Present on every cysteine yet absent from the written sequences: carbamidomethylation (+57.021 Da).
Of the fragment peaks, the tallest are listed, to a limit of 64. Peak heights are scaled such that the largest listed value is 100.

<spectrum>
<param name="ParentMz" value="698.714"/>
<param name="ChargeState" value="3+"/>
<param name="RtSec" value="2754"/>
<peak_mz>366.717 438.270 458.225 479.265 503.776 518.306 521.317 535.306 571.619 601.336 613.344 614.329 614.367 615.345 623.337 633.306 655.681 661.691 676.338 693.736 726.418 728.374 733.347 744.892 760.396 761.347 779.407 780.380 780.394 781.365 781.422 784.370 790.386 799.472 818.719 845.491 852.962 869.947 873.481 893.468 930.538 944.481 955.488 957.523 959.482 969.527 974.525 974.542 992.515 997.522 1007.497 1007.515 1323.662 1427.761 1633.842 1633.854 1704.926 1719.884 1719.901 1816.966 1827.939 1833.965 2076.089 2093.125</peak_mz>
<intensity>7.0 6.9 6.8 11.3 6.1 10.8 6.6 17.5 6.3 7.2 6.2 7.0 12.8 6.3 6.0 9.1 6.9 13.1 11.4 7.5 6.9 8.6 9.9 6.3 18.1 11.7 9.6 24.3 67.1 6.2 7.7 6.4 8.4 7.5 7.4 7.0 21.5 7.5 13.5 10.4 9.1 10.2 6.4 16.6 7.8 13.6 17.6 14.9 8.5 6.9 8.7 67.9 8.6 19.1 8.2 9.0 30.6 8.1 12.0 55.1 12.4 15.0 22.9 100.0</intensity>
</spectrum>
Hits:
1. INKQELFTINIFDQ[Deamidated]NKK | tentative, 40%
2. INKQELFTINIFDQN[Deamidated]KK | speculative, 25%
These differ only in where the modification sits.
Neutral mass: 2093.120 Da
Peak identities under the best match:
535.306: b9-H2O^2
601.336: b10^2
676.338: y11-NH3^2
726.418: b6
780.394: y6
845.491: a7
869.947: y14^2
873.481: b7
893.468: y7
957.523: b8-NH3
974.525: b8
1007.515: y8

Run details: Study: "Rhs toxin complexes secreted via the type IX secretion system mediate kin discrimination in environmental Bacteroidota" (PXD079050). Species: Chryseobacterium nematophagum. Proteins were proteolysed with trypsin. Mass spectrometer: timsTOF HT.